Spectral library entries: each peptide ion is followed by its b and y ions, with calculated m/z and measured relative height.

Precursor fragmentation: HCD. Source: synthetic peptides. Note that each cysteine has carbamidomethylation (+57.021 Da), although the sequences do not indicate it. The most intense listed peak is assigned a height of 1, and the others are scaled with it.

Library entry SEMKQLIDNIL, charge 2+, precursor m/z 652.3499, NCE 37
mass:132.10, y:0.81, label:y1
mass:217.08, y:0.96, label:b2
mass:245.19, y:0.48, label:y2
mass:604.28, y:0.43, label:b5
mass:717.36, y:1.00, label:b6
mass:830.44, y:0.50, label:b7
mass:945.47, y:0.71, label:b8
mass:1059.51, y:0.47, label:b9

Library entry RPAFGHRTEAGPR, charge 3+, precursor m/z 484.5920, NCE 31
mass:175.12, y:0.17, label:y1
mass:272.17, y:0.10, label:y2
mass:329.19, y:0.03, label:y3
mass:333.68, y:0.03, label:b6^2
mass:393.71, y:0.04, label:y7^2
mass:400.23, y:0.17, label:y4
mass:411.73, y:0.10, label:b7^2
mass:462.24, y:0.04, label:y8^2
mass:462.25, y:0.04, label:b8^2
mass:490.75, y:0.02, label:y9^2
mass:526.77, y:0.17, label:b9^2
mass:529.29, y:0.10, label:b5
mass:562.29, y:0.05, label:b10^2
mass:564.29, y:0.07, label:y10^2
mass:590.80, y:0.27, label:b11^2
mass:599.81, y:0.10, label:y11^2
mass:630.32, y:0.17, label:y6
mass:639.33, y:0.14, label:b12^2
mass:648.33, y:1.00, label:y12^2
mass:666.35, y:0.03, label:b6

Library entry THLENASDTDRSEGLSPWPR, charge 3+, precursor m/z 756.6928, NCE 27
mass:239.11, y:0.51, label:b2
mass:272.17, y:0.02, label:y2
mass:352.20, y:0.17, label:b3
mass:481.24, y:0.05, label:b4
mass:592.81, y:0.10, label:y10^2
mass:595.28, y:0.02, label:b5
mass:700.85, y:0.15, label:y12^2
mass:728.82, y:0.13, label:b13^2
mass:801.88, y:0.09, label:y14^2
mass:837.40, y:0.08, label:y15^2
mass:868.38, y:0.04, label:b8
mass:894.42, y:0.18, label:y16^2
mass:958.94, y:0.45, label:y17^2
mass:1015.48, y:1.00, label:y18^2